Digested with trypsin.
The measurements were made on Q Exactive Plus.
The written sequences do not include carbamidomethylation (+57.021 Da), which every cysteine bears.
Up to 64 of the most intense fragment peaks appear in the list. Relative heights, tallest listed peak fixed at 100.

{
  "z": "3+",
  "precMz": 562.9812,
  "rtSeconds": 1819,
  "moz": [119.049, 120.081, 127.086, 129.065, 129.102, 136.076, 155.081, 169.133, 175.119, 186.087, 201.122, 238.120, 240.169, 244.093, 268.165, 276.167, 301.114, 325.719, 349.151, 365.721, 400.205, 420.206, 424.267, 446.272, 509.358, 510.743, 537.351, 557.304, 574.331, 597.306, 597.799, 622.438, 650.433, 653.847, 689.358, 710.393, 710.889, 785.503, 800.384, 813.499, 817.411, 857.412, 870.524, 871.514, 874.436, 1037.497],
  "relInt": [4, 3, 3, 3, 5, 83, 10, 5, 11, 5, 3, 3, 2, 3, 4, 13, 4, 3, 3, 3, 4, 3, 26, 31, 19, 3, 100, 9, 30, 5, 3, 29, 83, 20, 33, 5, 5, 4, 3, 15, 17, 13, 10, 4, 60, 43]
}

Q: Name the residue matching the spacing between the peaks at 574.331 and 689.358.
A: The spacing comes out at 115.027. That corresponds to aspartate (D), residue mass 115.027.

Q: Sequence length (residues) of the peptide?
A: The peptide is 15 residues long.

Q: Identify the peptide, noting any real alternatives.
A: {"RGPLIIYGQDQGLTR": 0.99}

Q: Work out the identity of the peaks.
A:
- 127.086: int GP-CO
- 136.076: imm(Y)
- 155.081: int GP
- 175.119: y1
- 186.087: int GQ
- 244.093: int QD
- 268.165: int GPL
- 276.167: y2
- 301.114: int GQD
- 325.719: b6 2+
- 349.151: int YGQ
- 400.205: y7-H2O 2+
- 424.267: b4
- 446.272: y4
- 509.358: a5
- 510.743: y9-NH3 2+
- 537.351: b5
- 557.304: b10 2+
- 574.331: y5
- 622.438: a6
- 650.433: b6
- 689.358: y6
- 785.503: a7
- 800.384: y7-NH3
- 813.499: b7
- 817.411: y7
- 857.412: y8-NH3
- 870.524: b8
- 874.436: y8
- 1037.497: y9

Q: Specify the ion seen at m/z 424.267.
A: Peak m/z 424.267 -> b4: the first 4 residues (RGPL), charge 1+.

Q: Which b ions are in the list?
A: b4, b5, b6, b7, b8 and b10.

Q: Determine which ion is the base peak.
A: The annotation at m/z 537.351 is b5, which stands for the first 5 residues (RGPLI), charge 1+.

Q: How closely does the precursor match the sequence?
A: That is an error of +0.3 ppm, since the calculated m/z is 562.9810.